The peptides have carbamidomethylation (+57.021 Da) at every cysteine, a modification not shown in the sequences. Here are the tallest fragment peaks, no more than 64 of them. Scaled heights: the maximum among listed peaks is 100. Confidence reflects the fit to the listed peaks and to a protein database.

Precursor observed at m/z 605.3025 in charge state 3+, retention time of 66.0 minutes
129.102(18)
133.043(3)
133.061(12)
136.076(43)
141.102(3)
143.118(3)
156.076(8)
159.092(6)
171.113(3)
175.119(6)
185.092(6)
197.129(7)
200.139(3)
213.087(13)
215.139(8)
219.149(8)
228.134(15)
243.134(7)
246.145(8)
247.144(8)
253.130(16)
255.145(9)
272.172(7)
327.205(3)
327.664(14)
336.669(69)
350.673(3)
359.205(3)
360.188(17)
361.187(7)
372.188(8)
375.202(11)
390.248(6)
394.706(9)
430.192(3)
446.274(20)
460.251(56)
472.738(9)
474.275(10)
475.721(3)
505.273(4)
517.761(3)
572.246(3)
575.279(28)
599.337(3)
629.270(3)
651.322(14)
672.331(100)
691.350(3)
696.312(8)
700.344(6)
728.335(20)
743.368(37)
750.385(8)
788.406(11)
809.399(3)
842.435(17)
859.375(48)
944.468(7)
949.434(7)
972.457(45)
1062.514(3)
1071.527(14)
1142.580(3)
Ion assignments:
mz,ion
175.119,y1 +R
272.172,y2 +P
359.205,y3 +S
460.251,y4 +T
575.279,y5 +D
672.331,y6 +P
336.669,y6²⁺
743.368,y7 +A
372.188,y7²⁺
842.435,y8 +V
572.246,b5
629.270,b6 +G
728.335,b7 +V
859.375,b8 +M
430.192,b8²⁺
972.457,b9 +I
1071.527,b10 +V
255.145,y2-NH3
327.664,y6-H2O²⁺
700.344,a7
944.468,a9
143.118,VA-CO internal
171.113,VA internal
185.092,SP internal
213.087,PD internal
136.076,immonium Y
Possible identities: {"YAAEHGVMIVAPDTSPR": 0.99}
Elemental formula: C79H124N22O25S | Calculated monoisotopic mass: 1812.8829 Da | Precursor error: +1.5 ppm | Bond coverage: 12 of 16 | Protein's organism: Nematostella vectensis | Measured neutral mass: 1812.886 Da | Residues the ladder does not order: Y1-H5

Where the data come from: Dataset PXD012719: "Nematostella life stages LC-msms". The sample originates from Nematostella vectensis. enzyme=trypsin. The instrument was Q Exactive, and the fragmentation method was HCD.